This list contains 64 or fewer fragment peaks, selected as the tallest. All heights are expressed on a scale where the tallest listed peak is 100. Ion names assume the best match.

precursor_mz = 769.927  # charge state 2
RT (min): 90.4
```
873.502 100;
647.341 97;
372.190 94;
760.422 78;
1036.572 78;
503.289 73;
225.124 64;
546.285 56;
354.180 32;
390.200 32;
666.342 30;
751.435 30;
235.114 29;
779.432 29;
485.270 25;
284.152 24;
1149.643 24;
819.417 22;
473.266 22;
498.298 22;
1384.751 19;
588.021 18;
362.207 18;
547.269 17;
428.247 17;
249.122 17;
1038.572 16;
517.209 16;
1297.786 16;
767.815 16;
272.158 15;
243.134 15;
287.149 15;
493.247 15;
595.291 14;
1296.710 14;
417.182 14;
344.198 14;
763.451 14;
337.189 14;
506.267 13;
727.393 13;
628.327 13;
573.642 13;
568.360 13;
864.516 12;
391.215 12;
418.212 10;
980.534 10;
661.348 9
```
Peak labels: b2-18 at 225.124; b2 at 243.134; internal ITG at 272.158; a3 at 362.207; b3-18 at 372.190; b3 at 390.200; y8-18(2+) at 428.247; b4-18 at 485.270; b4 at 503.289; y5 at 546.285; y6 at 647.341; b5 at 666.342; a6 at 751.435; y7 at 760.422; b6 at 779.432; y8 at 873.502; y9 at 1036.572; y10 at 1149.643; y11 at 1296.710
Candidates: {"[Acetyl]-LSFLYLITGNLDK": "90%"}
PTMs: acetylation on the N-terminus; Formula: C73H115N15O21; Intensity explained: 64%; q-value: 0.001

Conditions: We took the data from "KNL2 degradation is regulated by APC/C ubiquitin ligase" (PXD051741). Source organism: Arabidopsis thaliana. Experimental condition: extract: IgG bead affinity purification, in-gel tryptic digest. Digested with trypsin. Spectra from maXis.